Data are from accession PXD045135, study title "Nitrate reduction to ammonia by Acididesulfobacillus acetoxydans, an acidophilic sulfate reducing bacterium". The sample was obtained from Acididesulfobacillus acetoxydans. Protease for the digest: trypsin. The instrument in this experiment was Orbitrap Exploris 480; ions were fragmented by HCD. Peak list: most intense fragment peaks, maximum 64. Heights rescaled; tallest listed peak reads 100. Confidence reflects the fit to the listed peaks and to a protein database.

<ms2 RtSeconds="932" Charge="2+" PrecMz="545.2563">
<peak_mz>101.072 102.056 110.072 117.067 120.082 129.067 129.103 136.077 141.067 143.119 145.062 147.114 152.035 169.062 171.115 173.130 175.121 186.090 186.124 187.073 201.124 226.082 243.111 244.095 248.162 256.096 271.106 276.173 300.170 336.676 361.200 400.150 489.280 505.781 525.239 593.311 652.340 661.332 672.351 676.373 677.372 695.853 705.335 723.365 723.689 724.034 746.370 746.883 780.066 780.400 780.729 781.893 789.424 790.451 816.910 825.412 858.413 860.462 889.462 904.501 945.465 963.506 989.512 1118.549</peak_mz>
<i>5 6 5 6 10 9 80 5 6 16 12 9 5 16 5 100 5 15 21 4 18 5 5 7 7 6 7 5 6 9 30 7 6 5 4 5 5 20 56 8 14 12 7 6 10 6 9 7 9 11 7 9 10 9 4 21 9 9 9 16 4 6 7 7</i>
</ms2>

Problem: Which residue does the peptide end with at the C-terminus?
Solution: R, arginine.

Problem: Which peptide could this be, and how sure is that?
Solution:
* SGSGEPVDWR, high

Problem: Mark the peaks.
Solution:
* 175.12 = y1
* 361.20 = y2
* 672.35 = y5
* 336.68 = y5^2
* 858.41 = y7
* 145.06 = b2
* 271.11 = b4-H2O
* 400.15 = b5-H2O
* 117.07 = a2
* 102.06 = imm. E